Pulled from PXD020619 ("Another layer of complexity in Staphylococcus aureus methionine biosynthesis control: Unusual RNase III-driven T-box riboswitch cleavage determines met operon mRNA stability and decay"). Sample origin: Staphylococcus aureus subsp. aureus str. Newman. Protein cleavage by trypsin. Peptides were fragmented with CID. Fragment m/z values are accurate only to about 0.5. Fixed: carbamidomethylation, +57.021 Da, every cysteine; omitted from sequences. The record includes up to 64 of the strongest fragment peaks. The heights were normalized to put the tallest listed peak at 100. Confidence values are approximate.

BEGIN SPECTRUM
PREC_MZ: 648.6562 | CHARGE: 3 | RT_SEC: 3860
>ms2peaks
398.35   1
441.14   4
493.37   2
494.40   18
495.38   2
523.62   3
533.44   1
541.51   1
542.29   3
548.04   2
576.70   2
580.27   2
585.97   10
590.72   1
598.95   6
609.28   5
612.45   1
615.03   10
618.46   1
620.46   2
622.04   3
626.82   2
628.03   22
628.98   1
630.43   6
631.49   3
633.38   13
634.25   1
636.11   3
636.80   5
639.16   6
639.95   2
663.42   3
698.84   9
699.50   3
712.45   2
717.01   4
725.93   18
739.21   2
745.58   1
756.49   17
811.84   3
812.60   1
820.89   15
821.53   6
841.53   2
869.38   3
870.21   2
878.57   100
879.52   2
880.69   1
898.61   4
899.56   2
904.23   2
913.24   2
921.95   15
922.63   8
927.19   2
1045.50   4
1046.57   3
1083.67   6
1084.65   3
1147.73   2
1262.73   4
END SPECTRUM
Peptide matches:
  TSDEDAEWEK[Label:13C(6)15N(2)]K[Label:13C(6)15N(2)]DPLVR[Label:13C(6)15N(4)] (prob. 99%)
PTMs: a heavy SILAC label on K10, a heavy SILAC label on K11 and a heavy SILAC label on R16; Molecular formula: C64[13C]18H128N14[15N]8O31; Species: Staphylococcus aureus; Neutral mass: 1942.947 Da; Stretches of unproven order: W8-K11, P13-R16
Explained peaks: 878.57 y14^2; 494.40 y4; 725.93 b12^2; 756.49 y12^2; 820.89 y13^2; 921.95 y15^2; 585.97 y14^3; 615.03 y15^3; 698.84 y11^2; 598.95 y9^2; 609.28 y5; 663.42 y10^2; 495.38 y4 iso1